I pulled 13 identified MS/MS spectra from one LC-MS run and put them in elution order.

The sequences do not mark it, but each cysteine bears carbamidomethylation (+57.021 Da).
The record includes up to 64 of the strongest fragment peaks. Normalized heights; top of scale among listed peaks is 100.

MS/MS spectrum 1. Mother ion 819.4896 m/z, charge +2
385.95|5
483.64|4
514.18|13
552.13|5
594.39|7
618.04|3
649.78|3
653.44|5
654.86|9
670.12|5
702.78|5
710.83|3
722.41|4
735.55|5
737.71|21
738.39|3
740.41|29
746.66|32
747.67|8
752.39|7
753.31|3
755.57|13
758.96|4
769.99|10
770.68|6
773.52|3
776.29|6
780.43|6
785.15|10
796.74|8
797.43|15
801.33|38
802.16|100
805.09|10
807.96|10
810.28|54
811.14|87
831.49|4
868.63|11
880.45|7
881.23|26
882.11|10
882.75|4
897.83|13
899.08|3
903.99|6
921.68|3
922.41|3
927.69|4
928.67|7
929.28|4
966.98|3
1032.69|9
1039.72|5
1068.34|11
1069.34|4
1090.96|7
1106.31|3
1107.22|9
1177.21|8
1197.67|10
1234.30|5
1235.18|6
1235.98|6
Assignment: QLAKETVKPEKPAAK
Confidence: confident
Lower-ranked matches: n/a
Calculated mass: 1636.9512 Da; Precursor error: +8.2 ppm; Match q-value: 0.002; Order not shown by the fragments: L2-K4, T6-V7, P9-E10, K11-K15
Fragment matches:
| m/z | ion |
|---|---|
| 514.18 | y5 |
| 552.13 | b5-H2O |
| 722.41 | y7-H2O |
| 740.41 | y7 |
| 746.66 | b14(2+) or y14-H2O(2+) |
| 752.39 | b7-H2O |
| 755.57 | y14(2+) |
| 810.28 | parent-H2O(2+) |
| 868.63 | y8 |
| 880.45 | b8-H2O |
| 1068.34 | y10 |
| 1069.34 | y10 M+1 |
| 1197.67 | y11 |

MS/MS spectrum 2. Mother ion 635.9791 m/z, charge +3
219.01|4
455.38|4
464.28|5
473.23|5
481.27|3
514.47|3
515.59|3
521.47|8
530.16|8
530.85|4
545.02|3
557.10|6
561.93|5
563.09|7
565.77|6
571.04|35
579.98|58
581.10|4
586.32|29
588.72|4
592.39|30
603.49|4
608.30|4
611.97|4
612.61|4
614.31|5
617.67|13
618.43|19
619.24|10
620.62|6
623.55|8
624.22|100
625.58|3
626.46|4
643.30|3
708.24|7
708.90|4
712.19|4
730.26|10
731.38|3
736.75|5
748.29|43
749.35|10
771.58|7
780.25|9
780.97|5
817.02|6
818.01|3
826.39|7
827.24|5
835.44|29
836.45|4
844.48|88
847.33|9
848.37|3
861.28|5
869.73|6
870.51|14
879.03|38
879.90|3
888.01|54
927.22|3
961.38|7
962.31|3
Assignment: EGKAEQSSQNVEKGSQSI
Confidence: confident
Lower-ranked matches: n/a
Calculated mass: 1904.9076 Da; Precursor error: +4.1 ppm; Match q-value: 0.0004; Order not shown by the fragments: E1-Q6, S8-Q9
Fragment matches:
| m/z | ion |
|---|---|
| 219.01 | y2 |
| 481.27 | y9(2+) |
| 521.47 | b10-H2O(2+) or b10-NH3(2+) |
| 530.16 | b10(2+) |
| 579.98 | b11(2+) |
| 588.72 | y11(2+) |
| 592.39 | b17(3+) |
| 619.24 | y6 |
| 643.30 | b6 |
| 708.24 | b13(2+) |
| 730.26 | b7 |
| 731.38 | b7 M+1 |
| 736.75 | b14(2+) |
| 748.29 | y7 |
| 749.35 | y7 M+1 |
| 780.25 | b15(2+) |
| 835.44 | b16-H2O(2+) |
| 844.48 | b16(2+) |
| 847.33 | y8 |
| 848.37 | y8 M+1 |
| 879.03 | b17-H2O(2+) |
| 888.01 | b17(2+) |
| 961.38 | y9 |
| 962.31 | y9 M+1 |

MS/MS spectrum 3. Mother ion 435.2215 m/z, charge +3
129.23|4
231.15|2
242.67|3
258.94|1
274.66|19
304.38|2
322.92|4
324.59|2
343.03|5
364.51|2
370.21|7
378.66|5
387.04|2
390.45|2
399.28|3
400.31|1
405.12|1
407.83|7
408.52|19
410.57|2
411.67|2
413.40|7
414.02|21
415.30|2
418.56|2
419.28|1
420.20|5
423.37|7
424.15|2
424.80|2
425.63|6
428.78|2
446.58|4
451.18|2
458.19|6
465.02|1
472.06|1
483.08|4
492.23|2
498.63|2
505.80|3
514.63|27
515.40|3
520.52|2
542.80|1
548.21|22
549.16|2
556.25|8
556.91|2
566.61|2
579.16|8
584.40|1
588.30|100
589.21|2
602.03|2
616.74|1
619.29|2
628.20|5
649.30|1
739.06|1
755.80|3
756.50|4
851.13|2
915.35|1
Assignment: KFLTEHPEM[+15.9949]R
Confidence: confident
Lower-ranked matches: n/a
Calculated mass: 1302.6391 Da; Precursor error: +2.8 ppm; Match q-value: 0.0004; Order not shown by the fragments: E8-R10
Fragment matches:
| m/z | ion |
|---|---|
| 274.66 | y4(2+) |
| 378.66 | b6(2+) |
| 407.83 | y6(2+) |
| 451.18 | y3 |
| 458.19 | y7(2+) |
| 514.63 | y8(2+) |
| 548.21 | y4 |
| 549.16 | y4 M+1 |
| 556.25 | b9-H2O(2+) |
| 579.16 | y9-H2O(2+) |
| 588.30 | y9(2+) |
| 619.29 | b5 |
| 756.50 | b6 |

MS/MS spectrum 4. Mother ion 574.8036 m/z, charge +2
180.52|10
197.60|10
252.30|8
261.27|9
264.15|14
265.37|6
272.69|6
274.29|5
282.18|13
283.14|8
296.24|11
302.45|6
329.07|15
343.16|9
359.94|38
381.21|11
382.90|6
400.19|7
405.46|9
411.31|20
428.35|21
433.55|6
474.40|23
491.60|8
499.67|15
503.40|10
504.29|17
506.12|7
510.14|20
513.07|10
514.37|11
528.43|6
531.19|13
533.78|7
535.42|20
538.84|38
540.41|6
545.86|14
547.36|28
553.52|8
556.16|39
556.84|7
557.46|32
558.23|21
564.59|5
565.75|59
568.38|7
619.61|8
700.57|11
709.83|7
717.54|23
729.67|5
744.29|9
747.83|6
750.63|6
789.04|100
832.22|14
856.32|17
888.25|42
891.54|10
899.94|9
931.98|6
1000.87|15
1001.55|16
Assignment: M[+15.9949]LVGGIEAGGTK
Confidence: fairly confident
Lower-ranked matches: n/a
Calculated mass: 1147.5907 Da; Precursor error: +1.7 ppm; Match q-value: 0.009; Order not shown by the fragments: G4-K12
Fragment matches:
| m/z | ion |
|---|---|
| 359.94 | b3 |
| 565.75 | parent-H2O(2+) |
| 789.04 | y9 |
| 888.25 | y10 |
| 1001.55 | y11 |

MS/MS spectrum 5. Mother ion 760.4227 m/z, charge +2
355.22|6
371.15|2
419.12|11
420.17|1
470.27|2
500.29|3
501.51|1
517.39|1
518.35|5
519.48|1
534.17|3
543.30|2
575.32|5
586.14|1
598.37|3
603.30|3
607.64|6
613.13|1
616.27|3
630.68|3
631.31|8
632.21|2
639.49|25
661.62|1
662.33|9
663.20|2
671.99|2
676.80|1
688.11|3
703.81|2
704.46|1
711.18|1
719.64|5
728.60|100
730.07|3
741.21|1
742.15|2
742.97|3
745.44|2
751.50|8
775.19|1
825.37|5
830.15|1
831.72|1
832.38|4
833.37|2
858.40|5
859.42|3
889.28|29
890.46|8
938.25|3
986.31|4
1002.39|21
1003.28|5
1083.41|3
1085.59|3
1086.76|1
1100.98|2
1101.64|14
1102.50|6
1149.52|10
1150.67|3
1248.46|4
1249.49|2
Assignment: LEKFLGGIKDM[+15.9949]PR
Confidence: confident
Lower-ranked matches: n/a
Calculated mass: 1518.8228 Da; Precursor error: +5.3 ppm; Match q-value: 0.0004; Order not shown by the fragments: L1-E2, G7-I8, P12-R13
Fragment matches:
| m/z | ion |
|---|---|
| 419.12 | y3 |
| 420.17 | y3 M+1 |
| 500.29 | b4-H2O |
| 518.35 | b4 |
| 519.48 | b4 M+1 |
| 534.17 | y4 |
| 575.32 | y10(2+) |
| 603.30 | a5 |
| 631.31 | b5 |
| 632.21 | b5 M+1 |
| 639.49 | y11(2+) |
| 662.33 | y5 |
| 663.20 | y5 M+1 |
| 751.50 | parent-H2O(2+) |
| 832.38 | y7 |
| 833.37 | y7 M+1 |
| 858.40 | b8 |
| 859.42 | b8 M+1 |
| 889.28 | y8 |
| 890.46 | y8 M+1 |
| 1002.39 | y9 |
| 1003.28 | y9 M+1 |
| 1083.41 | b10-H2O |
| 1101.64 | b10 |
| 1102.50 | b10 M+1 |
| 1149.52 | y10 |
| 1150.67 | y10 M+1 |
| 1248.46 | b11 |
| 1249.49 | b11 M+1 |

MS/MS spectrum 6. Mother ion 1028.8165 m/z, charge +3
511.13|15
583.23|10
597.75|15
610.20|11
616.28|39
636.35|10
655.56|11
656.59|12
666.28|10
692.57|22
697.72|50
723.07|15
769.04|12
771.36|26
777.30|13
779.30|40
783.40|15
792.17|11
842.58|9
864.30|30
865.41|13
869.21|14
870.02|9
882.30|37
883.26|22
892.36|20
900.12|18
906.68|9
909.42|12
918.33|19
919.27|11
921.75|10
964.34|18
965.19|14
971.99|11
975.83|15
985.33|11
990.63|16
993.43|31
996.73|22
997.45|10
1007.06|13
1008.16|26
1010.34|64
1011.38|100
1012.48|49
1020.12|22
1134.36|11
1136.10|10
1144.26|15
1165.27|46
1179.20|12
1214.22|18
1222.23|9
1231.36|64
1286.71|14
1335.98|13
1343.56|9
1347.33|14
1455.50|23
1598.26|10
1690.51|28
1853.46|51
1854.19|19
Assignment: AQQALENSGLGDYSQQYPNQLSGGM[+15.9949]QQR
Confidence: confident
Lower-ranked matches: n/a
Calculated mass: 3083.4003 Da; Precursor error: +8.9 ppm; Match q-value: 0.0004; Order not shown by the fragments: A1-A4, L5-N7, S8-Y13, S14-Q16, N19-Q20, S22-Q27
Fragment matches:
| m/z | ion |
|---|---|
| 616.28 | y11(2+) |
| 697.72 | y12(2+) |
| 779.30 | y7 |
| 869.21 | y15(2+) |
| 882.30 | b9-NH3 |
| 883.26 | b9-NH3 M+1 |
| 892.36 | y8 |
| 918.33 | b17-H2O(2+) |
| 975.83 | b18(2+) |
| 1134.36 | y10 |
| 1165.27 | y21(2+) |
| 1231.36 | y11 |
| 1343.56 | y24(2+) |
| 1455.50 | b27(2+) |
| 1690.51 | b16 |

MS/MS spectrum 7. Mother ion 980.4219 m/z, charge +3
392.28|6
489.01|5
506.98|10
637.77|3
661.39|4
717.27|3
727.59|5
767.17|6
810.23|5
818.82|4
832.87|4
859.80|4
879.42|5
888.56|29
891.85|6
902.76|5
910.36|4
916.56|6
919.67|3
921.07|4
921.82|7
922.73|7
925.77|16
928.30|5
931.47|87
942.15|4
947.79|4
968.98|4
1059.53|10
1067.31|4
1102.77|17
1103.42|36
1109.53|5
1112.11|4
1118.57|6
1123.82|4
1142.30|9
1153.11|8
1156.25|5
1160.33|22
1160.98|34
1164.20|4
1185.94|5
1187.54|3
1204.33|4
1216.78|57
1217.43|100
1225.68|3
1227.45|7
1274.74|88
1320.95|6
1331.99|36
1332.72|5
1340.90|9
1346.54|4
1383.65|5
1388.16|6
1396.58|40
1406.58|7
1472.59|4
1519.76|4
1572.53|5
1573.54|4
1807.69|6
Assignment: TM[+15.9949]LEKLEDDDDVSEVFHNADLDDEE
Confidence: confident
Lower-ranked matches: n/a
Calculated mass: 2938.2186 Da; Precursor error: +8.6 ppm; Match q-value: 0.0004; Order not shown by the fragments: T1-D11, S13-E14, H17-A19
Fragment matches:
| m/z | ion |
|---|---|
| 392.28 | y3 |
| 506.98 | y4 |
| 661.39 | b11(2+) |
| 818.82 | b14(2+) |
| 888.56 | b23(3+) |
| 925.77 | b24-H2O(3+) or b24-NH3(3+) |
| 931.47 | b24(3+) |
| 942.15 | b16(2+) |
| 1103.42 | b19(2+) |
| 1160.33 | b20(2+) |
| 1187.54 | y10-NH3 |
| 1204.33 | y10 |
| 1217.43 | b21(2+) |
| 1274.74 | b22(2+) |
| 1331.99 | b23(2+) |
| 1396.58 | b24(2+) |
| 1519.76 | y13 |

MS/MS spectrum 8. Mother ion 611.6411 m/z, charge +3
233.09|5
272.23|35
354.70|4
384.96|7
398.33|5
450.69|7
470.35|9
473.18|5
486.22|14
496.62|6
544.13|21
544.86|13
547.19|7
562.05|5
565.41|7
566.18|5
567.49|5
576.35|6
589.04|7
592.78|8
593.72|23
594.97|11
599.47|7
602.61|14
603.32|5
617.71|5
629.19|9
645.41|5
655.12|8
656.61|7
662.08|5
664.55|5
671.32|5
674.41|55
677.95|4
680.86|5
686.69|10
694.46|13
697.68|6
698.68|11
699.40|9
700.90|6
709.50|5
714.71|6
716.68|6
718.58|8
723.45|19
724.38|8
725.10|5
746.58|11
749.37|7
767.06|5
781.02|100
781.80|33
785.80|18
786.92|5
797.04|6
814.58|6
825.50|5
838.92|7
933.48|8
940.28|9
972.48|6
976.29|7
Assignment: DM[+15.9949]PRIPDVM[+15.9949]FIVDPR
Confidence: confident
Lower-ranked matches: n/a
Calculated mass: 1831.8961 Da; Precursor error: +2.9 ppm; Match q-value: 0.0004; Order not shown by the fragments: D1-M2, P3-I5, P6-V8, V12-D13, P14-R15
Fragment matches:
| m/z | ion |
|---|---|
| 272.23 | y2 |
| 486.22 | y4 |
| 544.13 | b9(2+) |
| 593.72 | y10-H2O(2+) |
| 602.61 | y10(2+) |
| 617.71 | b10(2+) |
| 629.19 | b5 |
| 674.41 | b11(2+) |
| 746.58 | y6 |
| 781.02 | b13(2+) |
| 785.80 | y13(2+) |
| 940.28 | b8 |

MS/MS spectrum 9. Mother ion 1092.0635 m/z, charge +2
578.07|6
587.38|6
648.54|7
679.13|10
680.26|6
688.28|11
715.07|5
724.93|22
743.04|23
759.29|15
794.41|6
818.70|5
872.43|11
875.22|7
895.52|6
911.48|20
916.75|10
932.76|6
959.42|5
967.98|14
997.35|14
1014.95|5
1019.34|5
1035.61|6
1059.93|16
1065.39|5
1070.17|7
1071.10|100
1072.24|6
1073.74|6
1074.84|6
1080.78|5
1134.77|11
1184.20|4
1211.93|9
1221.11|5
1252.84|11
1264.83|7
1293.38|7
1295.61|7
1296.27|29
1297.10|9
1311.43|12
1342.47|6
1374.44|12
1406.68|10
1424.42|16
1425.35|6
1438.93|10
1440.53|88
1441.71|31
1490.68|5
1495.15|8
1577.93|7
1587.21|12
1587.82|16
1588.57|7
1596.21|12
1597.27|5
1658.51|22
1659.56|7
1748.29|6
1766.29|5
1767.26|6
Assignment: FTLYAM[+15.9949]PDQEVLATGIIER
Confidence: confident
Lower-ranked matches: n/a
Calculated mass: 2182.0980 Da; Precursor error: +6.6 ppm; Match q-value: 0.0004; Order not shown by the fragments: F1-T2, P7-V11, G15-R19
Fragment matches:
| m/z | ion |
|---|---|
| 578.07 | b5-H2O |
| 587.38 | y5 |
| 688.28 | y6 |
| 715.07 | a6 |
| 743.04 | b6 |
| 759.29 | y7 |
| 794.41 | y14(2+) |
| 872.43 | y8 |
| 911.48 | y16(2+) |
| 967.98 | y17(2+) |
| 1065.39 | b9-H2O |
| 1293.38 | b11-H2O |
| 1311.43 | b11 |
| 1406.68 | b12-H2O |
| 1424.42 | b12 |
| 1425.35 | b12 M+1 |
| 1440.53 | y13 |
| 1441.71 | y13 M+1 |
| 1587.82 | y14 |
| 1658.51 | y15 |
| 1659.56 | y15 M+1 |

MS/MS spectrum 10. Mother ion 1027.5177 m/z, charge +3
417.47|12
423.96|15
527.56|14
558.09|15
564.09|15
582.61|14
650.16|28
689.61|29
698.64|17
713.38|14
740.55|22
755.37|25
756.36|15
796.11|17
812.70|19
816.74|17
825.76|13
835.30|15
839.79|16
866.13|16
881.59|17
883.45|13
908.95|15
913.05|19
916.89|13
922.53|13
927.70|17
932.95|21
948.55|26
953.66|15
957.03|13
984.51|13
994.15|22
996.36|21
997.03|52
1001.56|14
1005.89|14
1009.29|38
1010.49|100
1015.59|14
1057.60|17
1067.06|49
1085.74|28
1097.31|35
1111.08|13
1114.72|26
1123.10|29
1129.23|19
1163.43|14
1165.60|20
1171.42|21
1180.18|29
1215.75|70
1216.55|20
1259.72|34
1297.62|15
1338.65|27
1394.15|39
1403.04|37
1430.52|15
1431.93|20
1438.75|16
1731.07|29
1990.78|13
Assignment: MIEEGVKGVEFIVANTDTQALNASSAETR
Confidence: fairly confident
Lower-ranked matches: n/a
Calculated mass: 3079.5132 Da; Precursor error: +5.9 ppm; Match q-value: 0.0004; Order not shown by the fragments: M1-V13, A14-D17, T18-A20, N22-A23, S25-A26, T28-R29
Fragment matches:
| m/z | ion |
|---|---|
| 650.16 | y6 |
| 825.76 | y16(2+) |
| 835.30 | y8 |
| 866.13 | y17-H2O(2+) |
| 916.89 | b17(2+) |
| 922.53 | y18-H2O(2+) |
| 948.55 | y9 |
| 1001.56 | y10-H2O |
| 1067.06 | b20(2+) |
| 1114.72 | b21-H2O(2+) |
| 1215.75 | b23(2+) |
| 1259.72 | b24(2+) |
| 1338.65 | b26(2+) |
| 1394.15 | b27-H2O(2+) |
| 1403.04 | b27(2+) |
| 1431.93 | b13 |

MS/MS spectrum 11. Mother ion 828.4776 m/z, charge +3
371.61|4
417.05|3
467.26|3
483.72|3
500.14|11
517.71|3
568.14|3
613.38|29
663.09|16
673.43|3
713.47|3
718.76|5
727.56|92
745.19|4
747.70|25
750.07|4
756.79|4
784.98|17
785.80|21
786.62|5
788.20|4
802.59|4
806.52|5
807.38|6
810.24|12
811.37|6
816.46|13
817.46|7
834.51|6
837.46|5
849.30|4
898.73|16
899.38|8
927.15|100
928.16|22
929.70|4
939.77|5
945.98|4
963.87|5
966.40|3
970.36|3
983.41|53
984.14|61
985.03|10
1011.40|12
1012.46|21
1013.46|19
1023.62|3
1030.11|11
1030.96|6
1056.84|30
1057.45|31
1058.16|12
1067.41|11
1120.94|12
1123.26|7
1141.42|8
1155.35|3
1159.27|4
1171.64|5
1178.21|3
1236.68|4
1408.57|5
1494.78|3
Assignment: EIKFIGGAVDEPVRPFVAILGGAK
Confidence: confident
Lower-ranked matches: n/a
Calculated mass: 2482.3948 Da; Precursor error: +6.5 ppm; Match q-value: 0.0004; Order not shown by the fragments: G7-A8, P12-K24
Fragment matches:
| m/z | ion |
|---|---|
| 500.14 | b4-H2O |
| 613.38 | b5-H2O |
| 663.09 | y13(2+) |
| 727.56 | y14(2+) |
| 747.70 | b14-H2O(2+) or y22(3+) |
| 784.98 | y15(2+) |
| 785.80 | y23(3+) |
| 816.46 | b8 |
| 817.46 | b8 M+1 |
| 834.51 | y16(2+) |
| 898.73 | y18(2+) |
| 927.15 | y19(2+) |
| 983.41 | y20(2+) |
| 1012.46 | b10-H2O |
| 1057.45 | y21(2+) |
| 1120.94 | y22(2+) |
| 1494.78 | b14-NH3 |

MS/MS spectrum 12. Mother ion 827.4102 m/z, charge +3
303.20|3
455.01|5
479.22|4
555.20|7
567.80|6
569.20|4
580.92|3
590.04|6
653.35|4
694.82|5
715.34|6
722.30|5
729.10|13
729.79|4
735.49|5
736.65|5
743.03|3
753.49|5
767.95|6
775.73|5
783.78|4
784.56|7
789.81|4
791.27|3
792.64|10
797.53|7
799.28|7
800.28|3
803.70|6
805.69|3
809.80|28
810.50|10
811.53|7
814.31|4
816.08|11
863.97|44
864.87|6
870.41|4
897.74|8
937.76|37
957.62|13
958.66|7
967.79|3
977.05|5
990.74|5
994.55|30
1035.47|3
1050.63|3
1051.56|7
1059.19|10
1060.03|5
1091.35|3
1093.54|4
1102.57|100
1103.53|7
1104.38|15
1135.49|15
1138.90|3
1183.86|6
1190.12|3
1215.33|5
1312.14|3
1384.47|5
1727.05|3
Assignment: LYSENFPEAGVISFDLADLDHK
Confidence: fairly confident
Lower-ranked matches: n/a
Calculated mass: 2479.1907 Da; Precursor error: +7.3 ppm; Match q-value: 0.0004; Order not shown by the fragments: L1-Y2, P7-A9, G10-I12, S13-K22
Fragment matches:
| m/z | ion |
|---|---|
| 580.92 | y10(2+) |
| 715.34 | y13(2+) |
| 863.97 | y16(2+) |
| 937.76 | y17(2+) |
| 994.55 | y18(2+) |
| 1051.56 | b9 |
| 1059.19 | y19(2+) |
| 1102.57 | y20(2+) |
| 1727.05 | y16 |

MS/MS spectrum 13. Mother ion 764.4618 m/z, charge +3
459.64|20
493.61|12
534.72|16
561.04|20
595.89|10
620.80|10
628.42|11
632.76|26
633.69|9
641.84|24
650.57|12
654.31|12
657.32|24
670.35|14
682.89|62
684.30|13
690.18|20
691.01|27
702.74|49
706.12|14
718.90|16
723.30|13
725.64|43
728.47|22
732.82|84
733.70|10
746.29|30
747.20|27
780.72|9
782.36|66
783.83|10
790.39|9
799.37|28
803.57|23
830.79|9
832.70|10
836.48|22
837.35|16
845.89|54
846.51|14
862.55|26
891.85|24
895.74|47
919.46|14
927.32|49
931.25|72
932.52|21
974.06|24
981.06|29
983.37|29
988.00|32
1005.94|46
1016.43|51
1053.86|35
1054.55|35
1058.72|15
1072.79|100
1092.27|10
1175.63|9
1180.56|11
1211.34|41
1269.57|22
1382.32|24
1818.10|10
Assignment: ALPPQIIIGAQYVQAAGVALGLK
Confidence: fairly confident
Lower-ranked matches: n/a
Calculated mass: 2290.3413 Da; Precursor error: +9.7 ppm; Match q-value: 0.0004; Order not shown by the fragments: A1-L2, P4-I6, G9-V13, G17-V18, L22-K23
Fragment matches:
| m/z | ion |
|---|---|
| 657.32 | y7 |
| 682.89 | b13(2+) |
| 723.30 | y15(2+) |
| 728.47 | y8 |
| 782.36 | b15(2+) |
| 799.37 | y9 |
| 836.48 | y17(2+) |
| 846.51 | b8 or b17(2+) |
| 895.74 | b18(2+) |
| 927.32 | y10 |
| 931.25 | b19(2+) |
| 988.00 | b20(2+) |
| 1005.94 | y20(2+) |
| 1016.43 | b21(2+) |
| 1054.55 | y21(2+) |

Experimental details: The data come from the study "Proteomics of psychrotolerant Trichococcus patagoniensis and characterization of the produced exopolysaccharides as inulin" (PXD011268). The sample is from Trichococcus patagoniensis. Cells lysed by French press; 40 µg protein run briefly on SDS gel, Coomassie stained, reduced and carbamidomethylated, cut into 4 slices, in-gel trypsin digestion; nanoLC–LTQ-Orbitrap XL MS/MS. Sample conditions: strain: DSM 18806T; material: cells; treatment: growth at 0 °C; extract: French press lysate, in-gel tryptic digest; fraction: gel slice c. Digestion was done with trypsin. Precursor fragmentation: CID. Low-resolution MS/MS; allow 0.5 m/z on fragment masses.